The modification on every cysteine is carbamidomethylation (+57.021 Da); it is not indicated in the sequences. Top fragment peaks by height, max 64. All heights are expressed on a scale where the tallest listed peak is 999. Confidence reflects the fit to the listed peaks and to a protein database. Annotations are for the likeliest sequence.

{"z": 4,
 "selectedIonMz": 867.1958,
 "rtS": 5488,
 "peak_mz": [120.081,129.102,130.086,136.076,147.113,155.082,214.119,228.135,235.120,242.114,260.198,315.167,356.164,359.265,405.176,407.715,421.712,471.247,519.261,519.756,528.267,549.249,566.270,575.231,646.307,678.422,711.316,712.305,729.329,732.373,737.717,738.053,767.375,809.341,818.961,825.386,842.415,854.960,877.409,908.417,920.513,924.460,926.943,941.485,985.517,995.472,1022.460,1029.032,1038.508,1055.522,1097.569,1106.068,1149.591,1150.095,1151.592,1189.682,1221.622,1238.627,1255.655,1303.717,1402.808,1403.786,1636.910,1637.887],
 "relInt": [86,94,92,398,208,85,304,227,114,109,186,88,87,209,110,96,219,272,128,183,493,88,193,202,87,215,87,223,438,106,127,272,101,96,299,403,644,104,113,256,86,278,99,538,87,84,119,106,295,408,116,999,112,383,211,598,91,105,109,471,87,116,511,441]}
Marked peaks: 1106.07 (y21²⁺), 842.42 (b8), 1189.68 (y11), 941.49 (b9), 1636.91 (y15), 528.27 (b10²⁺), 1303.72 (y12), 729.33 (b7), 1055.52 (b10), 825.39 (b8-NH3), 136.08 (imm. Y), 214.12 (int(VN)), 818.96 (y15²⁺), 1038.51 (b10-NH3), 924.46 (b9-NH3), 471.25 (b9²⁺), 738.05 (y21³⁺ M+1), 228.14 (int(NL)), 712.31 (b7-NH3), 421.71 (b8²⁺), 678.42 (y6), 1151.59 (b11-NH3), 359.27 (y3), 147.11 (y1), 575.23 (int(PGSMMA)), 566.27 (b6), 260.20 (y2), 519.76 (b10-NH3²⁺), 519.26 (b10-H2O²⁺), 737.72 (y21³⁺), 1097.57 (y21-NH3²⁺), 235.12 (int(PH)), 1149.59 (y22²⁺), 1255.66 (b12), 242.11 (int(SPG)), 1029.03 (y19²⁺), 1238.63 (b12-NH3), 129.10 (y1-H2O), 130.09 (y1-NH3), 549.25 (b6-NH3), 315.17 (int(NLS)), 356.16 (b7-H2O²⁺), 711.32 (b7-H2O), 1402.81 (y13), 985.52 (y18²⁺), 155.08 (int(PG))
Top candidate: QSGHGVYIVNLSPGSMMAPHVNPTAIEYGVVLK
Conf.: 99%
Competing matches: none in contention
Modifications: none | Formula: C155H245N41O45S2 | Precursor mass error: -1.3 ppm | Cleavages seen: 17 of 32 | Measured neutral mass: 3464.754 Da

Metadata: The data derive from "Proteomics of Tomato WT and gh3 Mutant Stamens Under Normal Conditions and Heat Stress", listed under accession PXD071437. Biological source: Solanum lycopersicum. Protein cleavage by trypsin. The spectra were recorded on Q Exactive.